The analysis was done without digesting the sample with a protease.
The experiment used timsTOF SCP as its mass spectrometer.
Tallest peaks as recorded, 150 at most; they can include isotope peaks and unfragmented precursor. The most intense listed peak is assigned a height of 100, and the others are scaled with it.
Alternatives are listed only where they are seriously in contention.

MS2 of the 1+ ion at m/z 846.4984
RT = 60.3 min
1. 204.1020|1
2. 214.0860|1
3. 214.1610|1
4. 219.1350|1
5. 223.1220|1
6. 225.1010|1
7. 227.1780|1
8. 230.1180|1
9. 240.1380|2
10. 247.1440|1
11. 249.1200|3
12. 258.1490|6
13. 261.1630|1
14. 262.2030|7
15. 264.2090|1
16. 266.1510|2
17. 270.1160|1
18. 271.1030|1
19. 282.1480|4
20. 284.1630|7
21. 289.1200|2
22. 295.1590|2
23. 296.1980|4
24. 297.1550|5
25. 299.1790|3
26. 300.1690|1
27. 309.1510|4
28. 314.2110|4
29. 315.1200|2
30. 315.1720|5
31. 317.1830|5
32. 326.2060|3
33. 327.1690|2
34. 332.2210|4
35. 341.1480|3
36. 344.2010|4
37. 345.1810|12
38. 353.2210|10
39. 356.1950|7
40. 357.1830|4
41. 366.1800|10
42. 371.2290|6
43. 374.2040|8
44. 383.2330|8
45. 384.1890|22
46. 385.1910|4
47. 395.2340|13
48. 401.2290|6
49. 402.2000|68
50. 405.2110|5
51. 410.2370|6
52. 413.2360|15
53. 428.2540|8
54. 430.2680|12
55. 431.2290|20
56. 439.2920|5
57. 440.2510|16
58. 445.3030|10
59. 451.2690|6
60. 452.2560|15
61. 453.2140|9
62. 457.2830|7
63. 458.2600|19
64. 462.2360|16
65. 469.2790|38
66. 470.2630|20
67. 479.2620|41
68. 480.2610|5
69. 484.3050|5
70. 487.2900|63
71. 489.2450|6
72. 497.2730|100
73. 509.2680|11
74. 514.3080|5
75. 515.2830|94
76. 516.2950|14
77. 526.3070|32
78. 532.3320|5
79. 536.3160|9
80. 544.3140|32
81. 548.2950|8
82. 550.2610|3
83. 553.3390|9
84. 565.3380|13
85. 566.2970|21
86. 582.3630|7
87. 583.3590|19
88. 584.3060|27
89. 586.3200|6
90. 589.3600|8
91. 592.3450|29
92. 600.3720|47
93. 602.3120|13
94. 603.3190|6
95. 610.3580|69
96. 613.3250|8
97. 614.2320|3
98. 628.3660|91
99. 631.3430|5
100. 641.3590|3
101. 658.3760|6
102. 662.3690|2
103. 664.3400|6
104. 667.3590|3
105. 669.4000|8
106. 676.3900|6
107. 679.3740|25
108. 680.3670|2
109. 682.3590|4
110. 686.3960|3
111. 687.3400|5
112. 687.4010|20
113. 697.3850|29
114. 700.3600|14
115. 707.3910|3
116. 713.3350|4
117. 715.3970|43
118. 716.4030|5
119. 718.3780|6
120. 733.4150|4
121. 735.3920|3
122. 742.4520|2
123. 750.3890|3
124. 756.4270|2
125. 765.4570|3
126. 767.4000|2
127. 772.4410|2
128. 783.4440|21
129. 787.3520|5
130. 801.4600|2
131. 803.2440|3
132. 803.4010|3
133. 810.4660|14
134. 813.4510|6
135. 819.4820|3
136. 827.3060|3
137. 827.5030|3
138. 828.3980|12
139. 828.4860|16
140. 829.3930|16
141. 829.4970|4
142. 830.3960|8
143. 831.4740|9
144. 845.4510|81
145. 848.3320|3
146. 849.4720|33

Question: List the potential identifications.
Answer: GLSGSILSI 0.99

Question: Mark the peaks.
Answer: {"219.14": "y2", "258.15": "b3", "297.16": "b4-H2O", "314.21": "y3-H2O", "315.17": "b4", "332.22": "y3", "345.18": "int. LSGS", "371.23": "int. GSIL", "374.20": "a5", "384.19": "b5-H2O", "385.19": "b5-H2O isotope", "402.20": "b5", "445.30": "y4", "487.29": "a6", "497.27": "b6-H2O", "515.28": "b6", "516.30": "b6 isotope", "532.33": "y5", "589.36": "y6", "600.37": "a7", "610.36": "b7-H2O", "628.37": "b7", "658.38": "y7-H2O", "676.39": "y7", "687.40": "a8", "697.39": "b8-H2O", "715.40": "b8", "716.40": "b8 isotope", "828.49": "prec-H2O", "829.50": "prec-H2O isotope"}

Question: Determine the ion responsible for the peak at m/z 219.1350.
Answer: Ion y2 is the peak at m/z 219.1350: the last 2 residues (SI), charge 1+.

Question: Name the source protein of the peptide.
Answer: Ferroportin (SLC40A1, Q9NP59), residues 336 to 344.

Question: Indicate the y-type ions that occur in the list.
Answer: y2, y3, y4, y5, y6 and y7.

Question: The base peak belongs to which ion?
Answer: Peak at m/z 497.2730, assigned b6-H2O: the first 6 residues (GLSGSI), charge 1+ after loss of water.